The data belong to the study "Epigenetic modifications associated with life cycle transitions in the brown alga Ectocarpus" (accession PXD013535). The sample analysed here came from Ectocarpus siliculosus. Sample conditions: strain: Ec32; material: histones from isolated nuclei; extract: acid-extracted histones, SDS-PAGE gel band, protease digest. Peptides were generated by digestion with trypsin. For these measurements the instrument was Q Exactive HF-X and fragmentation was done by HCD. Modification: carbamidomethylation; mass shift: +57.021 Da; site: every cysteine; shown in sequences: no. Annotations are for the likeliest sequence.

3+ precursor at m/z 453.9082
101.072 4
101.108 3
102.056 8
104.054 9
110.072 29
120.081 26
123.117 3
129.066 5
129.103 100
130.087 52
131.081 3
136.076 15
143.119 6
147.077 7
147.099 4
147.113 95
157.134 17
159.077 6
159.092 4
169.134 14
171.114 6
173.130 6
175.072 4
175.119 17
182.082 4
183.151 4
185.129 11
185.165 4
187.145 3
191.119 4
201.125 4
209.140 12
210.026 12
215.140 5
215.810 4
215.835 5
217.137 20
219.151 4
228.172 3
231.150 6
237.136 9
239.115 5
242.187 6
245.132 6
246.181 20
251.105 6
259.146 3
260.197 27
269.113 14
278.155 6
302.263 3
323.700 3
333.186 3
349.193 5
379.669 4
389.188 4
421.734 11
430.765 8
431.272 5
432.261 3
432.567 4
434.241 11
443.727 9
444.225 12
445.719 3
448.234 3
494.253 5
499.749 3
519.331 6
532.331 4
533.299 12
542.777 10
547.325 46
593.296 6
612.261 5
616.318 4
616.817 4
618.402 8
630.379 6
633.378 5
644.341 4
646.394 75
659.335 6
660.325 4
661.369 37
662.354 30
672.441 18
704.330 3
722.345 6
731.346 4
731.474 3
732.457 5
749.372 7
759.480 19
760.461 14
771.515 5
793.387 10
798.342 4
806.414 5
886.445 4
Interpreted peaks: 147.113 y1 | 278.155 y2 | 349.193 y3 | 749.372 y7 | 886.445 y8 | 443.727 y8++ | 494.253 y9++ | 542.777 y10++ | 616.318 y11++ | 129.103 y1-H2O | 130.087 y1-NH3 | 259.146 b2-NH3 | 101.108 a1 | 448.234 p-NH3+++ | 102.056 E immonium | 104.054 M immonium | 110.072 H immonium | 120.081 F immonium | 616.817 y11++ isotope
ID: KFPTHGETLAMK
Confidence: 99%
Calculated monoisotopic mass: 1358.7017 Da
Error: +0.8 ppm
Explained intensity: 34%
Measured neutral mass: 1358.703 Da
Residues whose order the peaks leave open: G6-L9